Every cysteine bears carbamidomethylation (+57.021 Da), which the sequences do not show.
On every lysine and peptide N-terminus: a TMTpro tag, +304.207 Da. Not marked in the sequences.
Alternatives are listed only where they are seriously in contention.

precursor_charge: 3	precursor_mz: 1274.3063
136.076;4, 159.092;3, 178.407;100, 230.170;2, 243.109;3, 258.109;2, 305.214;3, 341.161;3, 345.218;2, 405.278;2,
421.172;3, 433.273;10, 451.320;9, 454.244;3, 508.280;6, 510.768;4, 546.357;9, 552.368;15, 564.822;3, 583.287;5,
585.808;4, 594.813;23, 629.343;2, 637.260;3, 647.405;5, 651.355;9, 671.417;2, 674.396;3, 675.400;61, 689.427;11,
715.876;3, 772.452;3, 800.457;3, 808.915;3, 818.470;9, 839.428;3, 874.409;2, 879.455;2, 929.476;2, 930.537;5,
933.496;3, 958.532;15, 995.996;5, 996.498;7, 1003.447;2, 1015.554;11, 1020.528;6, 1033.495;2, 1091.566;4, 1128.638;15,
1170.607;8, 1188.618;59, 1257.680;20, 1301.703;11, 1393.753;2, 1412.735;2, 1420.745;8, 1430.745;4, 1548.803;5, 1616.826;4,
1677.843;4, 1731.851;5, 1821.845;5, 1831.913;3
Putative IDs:
1. QLEPWGLEYQEANQVDWELPASDEHTK, very strong, 99%
PTMs: only the fixed ones
Mass error: +2.4 ppm
Bond coverage: 23 of 26
Protein: Protein prune homolog 2 (PRUNE2, Q8WUY3)
Position in protein: 1171-1197
Species: Homo sapiens
Precursor neutral mass: 3819.897 Da
Order not shown by the fragments: A12-V15
Fragment annotation: {"136.076": "immonium Y", "159.092": "immonium W", "243.109": "int. NQ", "258.109": "int. QE", "305.214": "tag ion", "341.161": "int. PWG", "345.218": "y3(2+)", "405.278": "a1", "421.172": "int. EYQ", "433.273": "b1", "451.320": "y1", "454.244": "int. PWGL", "510.768": "y6(2+)", "546.357": "b2", "552.368": "y2", "583.287": "int. PWGLE", "585.808": "y8-H2O(2+)", "594.813": "y8(2+)", "637.260": "int. PASDEH", "647.405": "a3", "651.355": "y9(2+)", "671.417": "y3-H2O", "675.400": "b3", "689.427": "y3", "715.876": "y10(2+)", "772.452": "b4", "800.457": "y4-H2O", "808.915": "y11(2+)", "818.470": "y4", "930.537": "a5", "933.496": "y5", "958.532": "b5", "1015.554": "b6", "1020.528": "y6", "1091.566": "y7", "1128.638": "b7", "1170.607": "y8-H2O", "1188.618": "y8", "1257.680": "b8", "1301.703": "y9", "1412.735": "y10-H2O", "1420.745": "b9", "1430.745": "y10", "1548.803": "b10", "1616.826": "y11", "1677.843": "b11", "1731.851": "y12"}

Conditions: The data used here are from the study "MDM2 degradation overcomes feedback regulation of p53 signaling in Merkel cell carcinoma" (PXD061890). The sample comes from Homo sapiens. The digestion used trypsin. Fragmentation: HCD; instrument: Orbitrap Fusion Lumos.